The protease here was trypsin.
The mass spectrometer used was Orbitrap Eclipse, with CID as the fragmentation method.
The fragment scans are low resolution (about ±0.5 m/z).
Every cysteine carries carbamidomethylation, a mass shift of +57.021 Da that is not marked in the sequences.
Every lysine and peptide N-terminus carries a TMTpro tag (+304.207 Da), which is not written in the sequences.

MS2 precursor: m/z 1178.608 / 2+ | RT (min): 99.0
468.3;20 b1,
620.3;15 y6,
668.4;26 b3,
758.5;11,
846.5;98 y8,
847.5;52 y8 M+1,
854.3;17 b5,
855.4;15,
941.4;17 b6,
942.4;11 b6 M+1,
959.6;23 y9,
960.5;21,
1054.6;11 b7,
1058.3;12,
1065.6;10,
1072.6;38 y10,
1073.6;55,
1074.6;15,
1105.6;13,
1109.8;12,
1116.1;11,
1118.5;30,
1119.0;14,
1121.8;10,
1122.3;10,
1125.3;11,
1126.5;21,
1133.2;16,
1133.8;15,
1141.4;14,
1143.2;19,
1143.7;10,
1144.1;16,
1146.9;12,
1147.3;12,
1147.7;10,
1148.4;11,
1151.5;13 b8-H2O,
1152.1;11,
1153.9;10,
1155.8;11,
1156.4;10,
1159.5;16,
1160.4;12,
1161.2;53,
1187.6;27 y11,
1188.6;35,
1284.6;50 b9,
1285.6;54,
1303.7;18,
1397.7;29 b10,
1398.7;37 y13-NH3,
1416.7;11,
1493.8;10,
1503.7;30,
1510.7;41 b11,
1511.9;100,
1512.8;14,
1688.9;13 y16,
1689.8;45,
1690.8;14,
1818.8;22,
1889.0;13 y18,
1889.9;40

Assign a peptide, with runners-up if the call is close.
1. YAEGESLDDLLPEAFGAVR (confident, 99%)

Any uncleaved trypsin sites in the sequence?
The peptide contains none.

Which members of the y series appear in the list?
y6, y8, y9, y10, y11, y16 and y18.